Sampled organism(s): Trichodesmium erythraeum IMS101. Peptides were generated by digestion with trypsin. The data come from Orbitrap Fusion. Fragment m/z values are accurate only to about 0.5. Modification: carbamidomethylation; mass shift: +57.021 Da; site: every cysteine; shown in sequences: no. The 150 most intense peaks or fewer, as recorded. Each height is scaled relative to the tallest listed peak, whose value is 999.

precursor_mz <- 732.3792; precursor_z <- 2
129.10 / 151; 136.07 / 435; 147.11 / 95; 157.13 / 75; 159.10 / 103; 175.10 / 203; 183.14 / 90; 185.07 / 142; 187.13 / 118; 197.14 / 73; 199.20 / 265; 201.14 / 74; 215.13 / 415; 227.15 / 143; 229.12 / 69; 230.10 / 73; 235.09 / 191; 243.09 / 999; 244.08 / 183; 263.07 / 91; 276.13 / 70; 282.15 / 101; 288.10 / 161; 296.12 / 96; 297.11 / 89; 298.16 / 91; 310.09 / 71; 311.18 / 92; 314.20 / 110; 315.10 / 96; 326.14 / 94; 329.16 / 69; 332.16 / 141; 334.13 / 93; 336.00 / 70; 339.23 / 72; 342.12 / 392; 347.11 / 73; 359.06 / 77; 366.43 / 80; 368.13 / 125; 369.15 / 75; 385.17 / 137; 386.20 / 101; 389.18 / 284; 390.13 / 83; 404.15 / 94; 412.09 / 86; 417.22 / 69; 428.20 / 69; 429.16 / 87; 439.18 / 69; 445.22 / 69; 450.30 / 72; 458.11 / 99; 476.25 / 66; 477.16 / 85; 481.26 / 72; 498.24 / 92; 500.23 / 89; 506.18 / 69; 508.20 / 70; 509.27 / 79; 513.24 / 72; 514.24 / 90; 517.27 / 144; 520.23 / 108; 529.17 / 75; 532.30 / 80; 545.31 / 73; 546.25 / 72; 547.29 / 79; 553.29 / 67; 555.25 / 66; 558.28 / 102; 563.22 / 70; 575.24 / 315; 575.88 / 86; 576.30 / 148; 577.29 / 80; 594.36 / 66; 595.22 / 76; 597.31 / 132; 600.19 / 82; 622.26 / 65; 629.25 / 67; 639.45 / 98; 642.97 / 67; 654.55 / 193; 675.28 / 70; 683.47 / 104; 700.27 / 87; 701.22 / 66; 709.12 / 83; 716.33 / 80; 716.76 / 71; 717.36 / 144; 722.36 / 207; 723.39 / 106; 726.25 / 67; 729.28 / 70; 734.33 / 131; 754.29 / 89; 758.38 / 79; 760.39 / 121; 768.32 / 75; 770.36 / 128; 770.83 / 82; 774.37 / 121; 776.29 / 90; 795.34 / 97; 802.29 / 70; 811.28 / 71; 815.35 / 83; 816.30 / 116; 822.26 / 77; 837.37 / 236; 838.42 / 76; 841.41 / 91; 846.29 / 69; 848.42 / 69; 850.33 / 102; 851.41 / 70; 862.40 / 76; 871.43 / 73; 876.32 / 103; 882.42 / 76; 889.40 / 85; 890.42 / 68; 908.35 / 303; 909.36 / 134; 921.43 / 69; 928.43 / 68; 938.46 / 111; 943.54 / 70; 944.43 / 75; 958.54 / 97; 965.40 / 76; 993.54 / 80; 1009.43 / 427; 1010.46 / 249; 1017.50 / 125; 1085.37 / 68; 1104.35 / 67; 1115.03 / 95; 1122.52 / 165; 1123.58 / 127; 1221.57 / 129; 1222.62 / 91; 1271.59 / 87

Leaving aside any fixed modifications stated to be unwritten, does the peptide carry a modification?
No, there is none to report.

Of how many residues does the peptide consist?
13 residues.

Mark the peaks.
147.11 -> y1; 332.16 -> y3; 389.18 -> y4; 575.24 -> y5; 722.36 -> y6; 837.37 -> y7; 908.35 -> y8; 1009.43 -> y9; 1122.52 -> y10; 1221.57 -> y11; 243.09 -> b2; 342.12 -> b3; 889.40 -> b8; 129.10 -> y1-H2O; 871.43 -> b8-H2O; 215.13 -> a2; 314.20 -> a3; 159.10 -> W immonium; 390.13 -> y4 isotope; 838.42 -> y7 isotope; 909.36 -> y8 isotope; 1010.46 -> y9 isotope; 1123.58 -> y10 isotope; 1222.62 -> y11 isotope

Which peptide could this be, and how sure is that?
IEVLTADFWGGQK (99%)

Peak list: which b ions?
b2, b3 and b8.

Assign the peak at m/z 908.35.
m/z 908.35: y8, the last 8 residues (ADFWGGQK), charge 1+.

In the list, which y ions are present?
y1, y3, y4, y5, y6, y7, y8, y9, y10 and y11.